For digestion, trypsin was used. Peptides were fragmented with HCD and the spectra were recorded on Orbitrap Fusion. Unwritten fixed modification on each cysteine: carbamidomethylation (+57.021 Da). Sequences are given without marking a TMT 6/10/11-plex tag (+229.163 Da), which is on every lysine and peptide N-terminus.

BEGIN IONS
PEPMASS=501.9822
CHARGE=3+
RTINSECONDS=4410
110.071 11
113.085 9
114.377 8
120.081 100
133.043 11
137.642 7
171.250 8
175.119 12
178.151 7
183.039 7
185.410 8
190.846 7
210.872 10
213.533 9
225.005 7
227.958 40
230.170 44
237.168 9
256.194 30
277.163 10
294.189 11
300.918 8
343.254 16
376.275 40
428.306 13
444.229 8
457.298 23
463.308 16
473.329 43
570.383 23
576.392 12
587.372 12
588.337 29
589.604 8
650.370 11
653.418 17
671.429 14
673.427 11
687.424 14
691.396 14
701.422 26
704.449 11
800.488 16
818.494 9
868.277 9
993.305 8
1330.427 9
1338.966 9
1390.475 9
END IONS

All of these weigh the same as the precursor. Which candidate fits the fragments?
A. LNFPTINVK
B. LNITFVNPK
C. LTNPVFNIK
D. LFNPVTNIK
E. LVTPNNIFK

LNITFVNPK (B). The matched b and y ions number 4 for A, 10 for B, 2 for C, 5 for D and 2 for E.

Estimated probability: 99%
Explained peaks: imm. F (120.081), cleaved tag (230.170), y2^2 (237.168), y3^2 (294.189), b1 (343.254), y1 (376.275), b2 (457.298), y2 (473.329), b3 (570.383), y3 (587.372), b4-18 (653.418), b4 (671.429), b5-18 (800.488), b5 (818.494)